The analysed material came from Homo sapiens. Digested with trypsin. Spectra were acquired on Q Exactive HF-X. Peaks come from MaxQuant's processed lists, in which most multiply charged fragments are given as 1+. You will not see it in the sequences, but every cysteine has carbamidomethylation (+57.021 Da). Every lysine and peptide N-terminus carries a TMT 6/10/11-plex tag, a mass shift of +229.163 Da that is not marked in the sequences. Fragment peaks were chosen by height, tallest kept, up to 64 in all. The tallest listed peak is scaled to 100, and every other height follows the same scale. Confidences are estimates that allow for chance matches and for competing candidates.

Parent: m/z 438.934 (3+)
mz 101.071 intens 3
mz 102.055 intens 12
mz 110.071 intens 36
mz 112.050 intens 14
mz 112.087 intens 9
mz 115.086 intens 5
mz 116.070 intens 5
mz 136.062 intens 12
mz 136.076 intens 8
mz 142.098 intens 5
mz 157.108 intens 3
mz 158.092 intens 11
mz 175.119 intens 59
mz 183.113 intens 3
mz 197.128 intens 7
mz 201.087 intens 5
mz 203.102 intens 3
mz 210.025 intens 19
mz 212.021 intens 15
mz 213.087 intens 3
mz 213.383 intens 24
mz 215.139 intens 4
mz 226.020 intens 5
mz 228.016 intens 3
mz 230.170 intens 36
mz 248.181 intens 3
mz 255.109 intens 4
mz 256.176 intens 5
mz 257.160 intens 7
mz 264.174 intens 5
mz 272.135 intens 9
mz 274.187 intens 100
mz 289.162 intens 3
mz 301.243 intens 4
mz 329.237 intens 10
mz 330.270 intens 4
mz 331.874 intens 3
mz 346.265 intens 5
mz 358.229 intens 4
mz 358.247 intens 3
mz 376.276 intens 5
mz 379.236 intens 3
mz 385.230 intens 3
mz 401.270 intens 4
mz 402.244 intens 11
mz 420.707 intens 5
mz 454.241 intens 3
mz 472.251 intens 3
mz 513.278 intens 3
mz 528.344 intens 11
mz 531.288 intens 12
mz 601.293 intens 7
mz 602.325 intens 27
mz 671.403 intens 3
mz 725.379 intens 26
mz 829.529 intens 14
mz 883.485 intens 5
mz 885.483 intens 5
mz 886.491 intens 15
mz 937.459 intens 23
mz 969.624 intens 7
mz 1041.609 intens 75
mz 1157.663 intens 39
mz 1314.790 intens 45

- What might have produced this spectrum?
  1. QKNPDVR - 0.95

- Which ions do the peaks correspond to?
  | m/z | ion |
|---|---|
| 274.187 | y2 |
| 1041.609 | b5 |
| 175.119 | y1 |
| 1314.790 | parent |
| 230.170 | tag ion |
| 829.529 | b3 |
| 158.092 | y1-NH3 |
| 112.087 | imm(R-NH3) |
| 257.160 | y2-NH3 |
| 256.176 | y2-H2O |
| 358.229 | b1 |
| 358.247 | b2 2+ |
| 101.071 | imm(Q) |
| 157.108 | y1-H2O |

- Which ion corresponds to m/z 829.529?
  The signal at m/z 829.529 corresponds to b3, namely the first 3 residues (QKN), charge 1+.

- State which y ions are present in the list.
  y1 and y2.

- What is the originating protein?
  Ubiquitin carboxyl-terminal hydrolase 48 (USP48, Q86UV5), residues 200 to 206.

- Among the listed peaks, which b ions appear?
  b1, b2, b3 and b5.